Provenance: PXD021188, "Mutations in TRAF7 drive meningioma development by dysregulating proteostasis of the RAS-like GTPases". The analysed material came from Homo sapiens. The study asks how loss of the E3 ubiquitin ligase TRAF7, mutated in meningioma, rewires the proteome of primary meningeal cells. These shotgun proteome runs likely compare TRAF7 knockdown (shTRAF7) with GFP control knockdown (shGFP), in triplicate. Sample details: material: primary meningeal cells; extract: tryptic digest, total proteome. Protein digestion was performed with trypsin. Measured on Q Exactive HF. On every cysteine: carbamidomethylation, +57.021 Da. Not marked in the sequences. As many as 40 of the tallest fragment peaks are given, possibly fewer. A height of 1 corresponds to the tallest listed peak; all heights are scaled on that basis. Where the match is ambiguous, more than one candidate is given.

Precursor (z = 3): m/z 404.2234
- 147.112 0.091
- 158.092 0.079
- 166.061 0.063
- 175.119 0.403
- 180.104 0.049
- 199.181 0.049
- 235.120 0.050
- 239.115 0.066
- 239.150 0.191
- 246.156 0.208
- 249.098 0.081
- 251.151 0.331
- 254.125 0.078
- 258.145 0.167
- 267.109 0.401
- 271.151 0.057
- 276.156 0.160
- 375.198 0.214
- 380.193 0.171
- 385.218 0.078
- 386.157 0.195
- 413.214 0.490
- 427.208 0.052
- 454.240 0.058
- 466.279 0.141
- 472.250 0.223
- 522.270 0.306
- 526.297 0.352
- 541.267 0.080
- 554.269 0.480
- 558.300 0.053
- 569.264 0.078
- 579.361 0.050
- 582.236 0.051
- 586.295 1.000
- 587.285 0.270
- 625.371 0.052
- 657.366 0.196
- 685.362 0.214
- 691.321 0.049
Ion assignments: 147.112 y1, 276.156 y2, 413.214 y3, 526.297 y4, 625.371 y5, 385.218 b3, 472.250 b4, 586.295 b5, 685.362 b6, 258.145 y2-H2O, 239.150 b2-NH3, 454.240 b4-H2O, 569.264 b5-NH3, 558.300 a5, 657.366 a6, 239.115 HE-CO internal, 249.098 HE-H2O internal, 251.151 LH internal, 267.109 HE internal, 380.193 LHE internal
Leading candidate: VRESNVLHEK
Confidence in the match: secure, 99%
Molecular formula: C51H87N17O17; Monoisotopic mass: 1209.6466 Da; Precursor error: +1.5 ppm; Explained intensity: 60%; Backbone bonds with an ion: 7 of 9; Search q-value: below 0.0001; Measured neutral mass: 1209.648 Da